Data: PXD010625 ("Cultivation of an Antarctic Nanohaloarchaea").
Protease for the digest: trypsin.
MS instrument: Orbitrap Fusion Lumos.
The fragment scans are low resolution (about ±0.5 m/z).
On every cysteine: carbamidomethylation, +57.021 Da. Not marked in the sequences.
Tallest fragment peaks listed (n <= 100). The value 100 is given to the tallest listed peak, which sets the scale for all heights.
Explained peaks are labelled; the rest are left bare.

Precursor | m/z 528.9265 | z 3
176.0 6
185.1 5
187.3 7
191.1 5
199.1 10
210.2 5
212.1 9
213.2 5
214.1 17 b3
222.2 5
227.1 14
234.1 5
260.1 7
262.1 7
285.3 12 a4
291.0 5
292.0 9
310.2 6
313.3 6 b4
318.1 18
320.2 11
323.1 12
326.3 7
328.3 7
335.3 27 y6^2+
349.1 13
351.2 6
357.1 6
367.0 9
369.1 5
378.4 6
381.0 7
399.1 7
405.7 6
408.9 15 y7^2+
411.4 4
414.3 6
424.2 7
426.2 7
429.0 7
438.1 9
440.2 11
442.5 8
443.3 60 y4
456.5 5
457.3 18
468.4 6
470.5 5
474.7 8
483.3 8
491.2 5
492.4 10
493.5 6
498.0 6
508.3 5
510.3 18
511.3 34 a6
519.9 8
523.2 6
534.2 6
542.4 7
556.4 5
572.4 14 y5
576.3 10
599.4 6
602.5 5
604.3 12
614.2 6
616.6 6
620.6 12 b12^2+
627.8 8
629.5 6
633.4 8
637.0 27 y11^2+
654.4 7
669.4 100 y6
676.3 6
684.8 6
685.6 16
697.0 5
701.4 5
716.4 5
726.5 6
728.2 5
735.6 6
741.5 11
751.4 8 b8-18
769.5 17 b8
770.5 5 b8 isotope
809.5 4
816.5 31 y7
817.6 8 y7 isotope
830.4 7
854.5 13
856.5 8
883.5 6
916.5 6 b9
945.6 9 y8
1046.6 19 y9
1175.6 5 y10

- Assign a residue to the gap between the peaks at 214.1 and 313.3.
  They sit 99.2 apart, and that matches valine (V) (residue mass 99.1).

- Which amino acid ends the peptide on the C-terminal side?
  Arginine [R].

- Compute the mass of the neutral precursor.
  Neutral mass: 1583.758 Da; formula: (m/z − 1.00728) × 3.

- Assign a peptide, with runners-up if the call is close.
  AAAVPETEFPEPGNR - almost certain, 99%